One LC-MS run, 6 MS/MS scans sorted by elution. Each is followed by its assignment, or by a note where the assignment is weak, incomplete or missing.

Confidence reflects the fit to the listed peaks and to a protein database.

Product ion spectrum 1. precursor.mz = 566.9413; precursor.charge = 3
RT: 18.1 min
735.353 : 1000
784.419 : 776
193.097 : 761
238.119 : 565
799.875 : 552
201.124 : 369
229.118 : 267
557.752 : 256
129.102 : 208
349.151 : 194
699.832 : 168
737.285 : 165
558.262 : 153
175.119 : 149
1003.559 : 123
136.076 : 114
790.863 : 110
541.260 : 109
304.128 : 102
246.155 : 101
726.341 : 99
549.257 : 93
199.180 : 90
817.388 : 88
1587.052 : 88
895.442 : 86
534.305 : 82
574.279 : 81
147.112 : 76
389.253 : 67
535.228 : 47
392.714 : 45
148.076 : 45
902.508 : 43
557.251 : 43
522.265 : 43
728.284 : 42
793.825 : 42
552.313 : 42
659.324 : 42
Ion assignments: 175.119 y(1) | 389.253 y(3) | 552.313 y(4) | 699.832 y(12)^2 | 735.353 y(13)^2 | 799.875 y(14)^2 | 229.118 b(2) | 534.305 y(4)-H2O | 726.341 y(13)-H2O^2 | 790.863 y(14)-H2O^2 | 201.124 a(2) | 136.076 imm(Y)
First choice: VEASNRDDTGTYTIR at M+1
Probability correct: 90%
PTMs: none
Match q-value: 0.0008
From protein: non-specific serine/threonine protein kinase (PSYICH_LOCUS4557, A0A9P0CR31)

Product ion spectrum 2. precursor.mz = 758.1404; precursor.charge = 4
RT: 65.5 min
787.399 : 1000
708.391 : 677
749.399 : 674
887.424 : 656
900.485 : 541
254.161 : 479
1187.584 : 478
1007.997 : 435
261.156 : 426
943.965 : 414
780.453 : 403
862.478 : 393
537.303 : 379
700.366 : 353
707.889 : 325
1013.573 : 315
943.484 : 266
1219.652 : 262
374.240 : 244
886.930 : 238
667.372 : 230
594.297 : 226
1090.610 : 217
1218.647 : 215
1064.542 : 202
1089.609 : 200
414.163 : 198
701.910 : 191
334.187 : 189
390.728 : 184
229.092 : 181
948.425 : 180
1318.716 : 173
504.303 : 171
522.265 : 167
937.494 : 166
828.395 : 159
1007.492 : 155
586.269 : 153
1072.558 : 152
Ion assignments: 261.156 y(2) | 374.240 y(3) | 537.303 y(4) | 700.366 y(5) | 787.399 y(6) | 900.485 y(7) | 1013.573 y(8) | 254.161 b(2) | 504.303 b(4) | 667.372 b(5) | 334.187 b(5)^2 | 780.453 b(6) | 390.728 b(6)^2 | 1072.558 b(8) | 1187.584 b(9) | 594.297 b(9)^2 | 887.424 b(14)^2 | 943.965 b(15)^2 | 1007.997 b(16)^2 | 1064.542 b(17)^2
First choice: RPHLYLYEDPMKN[Deamidated]DIQLLSYYINK at M+2
Probability correct: 80%

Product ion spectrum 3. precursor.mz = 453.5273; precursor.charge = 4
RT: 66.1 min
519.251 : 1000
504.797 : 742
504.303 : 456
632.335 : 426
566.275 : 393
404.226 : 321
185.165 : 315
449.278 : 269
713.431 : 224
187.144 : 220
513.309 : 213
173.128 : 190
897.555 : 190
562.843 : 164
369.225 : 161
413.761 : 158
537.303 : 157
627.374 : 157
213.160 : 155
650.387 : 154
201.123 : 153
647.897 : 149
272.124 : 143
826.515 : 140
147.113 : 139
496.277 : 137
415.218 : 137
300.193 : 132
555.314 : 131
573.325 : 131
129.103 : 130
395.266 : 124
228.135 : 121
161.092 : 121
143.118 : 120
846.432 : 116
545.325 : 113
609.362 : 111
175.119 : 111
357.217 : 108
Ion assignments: 147.113 y(1) | 713.431 y(6) | 357.217 y(6)^2 | 826.515 y(7) | 413.761 y(7)^2 | 897.555 y(8) | 449.278 y(8)^2 | 513.309 y(9)^2 | 562.843 y(10)^2 | 647.897 y(12)^2 | 573.325 b(6) | 129.103 y(1)-H2O | 504.303 y(9)-H2O^2 | 504.797 y(9)-NH3^2 | 272.124 b(3)-H2O | 555.314 b(6)-H2O | 161.092 a(2) | 545.325 a(6) | 173.128 internal LS-CO | 185.165 internal LV-CO | 201.123 internal LS | 213.160 internal LV | 228.135 internal VQ
First choice: STTLLGLVQALSTHLKK at M+1
Probability correct: 99%
PTMs: none
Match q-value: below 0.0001
From protein: C-1-tetrahydrofolate synthase, cytoplasmic (PSYICH_LOCUS15104, A0A9P0GLG2)

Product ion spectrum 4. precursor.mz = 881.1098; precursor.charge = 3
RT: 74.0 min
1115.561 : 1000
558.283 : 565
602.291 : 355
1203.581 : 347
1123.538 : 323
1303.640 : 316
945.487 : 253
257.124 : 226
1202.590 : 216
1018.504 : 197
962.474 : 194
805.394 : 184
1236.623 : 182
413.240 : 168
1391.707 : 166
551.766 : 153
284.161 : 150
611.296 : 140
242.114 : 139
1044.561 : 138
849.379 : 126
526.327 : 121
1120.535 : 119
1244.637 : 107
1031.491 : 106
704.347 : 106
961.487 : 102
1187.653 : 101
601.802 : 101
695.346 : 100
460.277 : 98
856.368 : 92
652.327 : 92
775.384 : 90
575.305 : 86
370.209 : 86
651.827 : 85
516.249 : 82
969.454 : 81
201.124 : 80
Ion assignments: 460.277 y(4) | 575.305 y(5) | 704.347 y(6) | 805.394 y(7) | 961.487 y(9) | 1018.504 y(10) | 1115.561 y(11) | 558.283 y(11)^2 | 1202.590 y(12) | 601.802 y(12)^2 | 1303.640 y(13) | 652.327 y(13)^2 | 516.249 b(5) | 201.124 internal LS | 242.114 internal SPG
First choice: M[Oxidation]PGITSFDLSATVTSPGGVTEDAEIK at M+2
Probability correct: 70%
Competing matches: MP[Oxidation]GITSFDLSATVTSPGGVTEDAEIK at M+2 (20%)
The fragments leave the site open.
From protein: Filamin (PSYICH_LOCUS4462, A0A9P0GBA2)

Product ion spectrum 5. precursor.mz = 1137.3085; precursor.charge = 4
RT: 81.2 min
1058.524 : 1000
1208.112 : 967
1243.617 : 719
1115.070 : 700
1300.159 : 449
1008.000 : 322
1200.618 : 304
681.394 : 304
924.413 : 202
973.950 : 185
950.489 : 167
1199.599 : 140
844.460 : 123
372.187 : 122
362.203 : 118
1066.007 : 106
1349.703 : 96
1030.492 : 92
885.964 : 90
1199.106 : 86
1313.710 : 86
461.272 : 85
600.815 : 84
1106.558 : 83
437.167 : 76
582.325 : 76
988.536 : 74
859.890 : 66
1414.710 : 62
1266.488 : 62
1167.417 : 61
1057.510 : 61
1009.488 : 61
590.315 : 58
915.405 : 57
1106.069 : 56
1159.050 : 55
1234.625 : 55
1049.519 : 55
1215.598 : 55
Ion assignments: 362.203 y(3) | 461.272 y(4) | 590.315 y(5) | 988.536 y(8) | 1200.618 y(10) | 600.815 y(10)^2 | 1313.710 y(11) | 885.964 y(15)^2 | 950.489 y(16)^2 | 1008.000 y(17)^2 | 1058.524 y(18)^2 | 1115.070 y(19)^2 | 1208.112 y(20)^2 | 1243.617 y(21)^2 | 1300.159 y(22)^2 | 1349.703 y(23)^2 | 372.187 b(3) | 582.325 b(5) | 681.394 b(6) | 844.460 b(7) | 859.890 b(15)^2 | 924.413 b(16)^2 | 973.950 b(17)^2 | 1030.492 b(18)^2 | 1066.007 b(19)^2 | 1159.050 b(20)^2 | 1215.598 b(21)^2 | 1049.519 y(18)-H2O^2 | 1106.069 y(19)-H2O^2 | 1106.558 y(19)-NH3^2 | 1199.106 y(20)-H2O^2 | 1199.599 y(20)-NH3^2 | 1234.625 y(21)-H2O^2 | 915.405 b(16)-H2O^2 | 1057.510 b(19)-NH3^2 | 437.167 internal YTGD
First choice: NKEPLVYTGDIEDEDEVLAWLTDENTLEIPDRIEEVNTK at M+1
Probability correct: 99%
PTMs: none
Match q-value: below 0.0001
From protein: Thioredoxin domain-containing protein (PSYICH_LOCUS13822, A0A9P0DBS1)

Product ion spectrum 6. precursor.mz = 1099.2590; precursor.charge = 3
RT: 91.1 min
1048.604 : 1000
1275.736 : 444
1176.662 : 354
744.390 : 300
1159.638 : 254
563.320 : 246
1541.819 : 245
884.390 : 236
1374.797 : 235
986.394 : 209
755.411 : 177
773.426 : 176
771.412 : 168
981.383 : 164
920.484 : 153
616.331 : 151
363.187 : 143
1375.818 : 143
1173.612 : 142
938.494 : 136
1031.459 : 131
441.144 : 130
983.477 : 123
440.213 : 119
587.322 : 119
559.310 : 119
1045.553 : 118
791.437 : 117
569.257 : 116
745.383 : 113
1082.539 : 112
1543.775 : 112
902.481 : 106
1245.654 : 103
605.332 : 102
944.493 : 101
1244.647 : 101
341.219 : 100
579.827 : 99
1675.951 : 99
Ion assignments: 1048.604 y(9) | 1176.662 y(10) | 1275.736 y(11) | 1374.797 y(12) | 1675.951 y(15) | 1541.819 y(27)^2 | 341.219 b(3) | 605.332 b(5) | 791.437 b(7) | 938.494 b(8) | 1159.638 y(10)-NH3 | 579.827 y(10)-H2O^2 | 587.322 b(5)-H2O | 773.426 b(7)-H2O | 920.484 b(8)-H2O | 1244.647 b(11)-H2O | 1245.654 b(11)-NH3 | 440.213 internal PNLD | 569.257 internal PNLDE
First choice: LVQTYSVFPNLDEISDVVVQPYNSLLTLK at M+1
Probability correct: 90%
PTMs: none
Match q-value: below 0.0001

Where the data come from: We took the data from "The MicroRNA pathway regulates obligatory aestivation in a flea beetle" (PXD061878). The origin of the sample is Psylliodes chrysocephalus. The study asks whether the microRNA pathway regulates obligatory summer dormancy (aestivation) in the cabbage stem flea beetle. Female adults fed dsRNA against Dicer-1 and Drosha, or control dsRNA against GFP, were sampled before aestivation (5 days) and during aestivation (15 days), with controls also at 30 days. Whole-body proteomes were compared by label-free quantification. Sample conditions: material: whole body, adult females (pool of 4). Cleavage enzyme: trypsin. Acquisition: HCD on Q Exactive.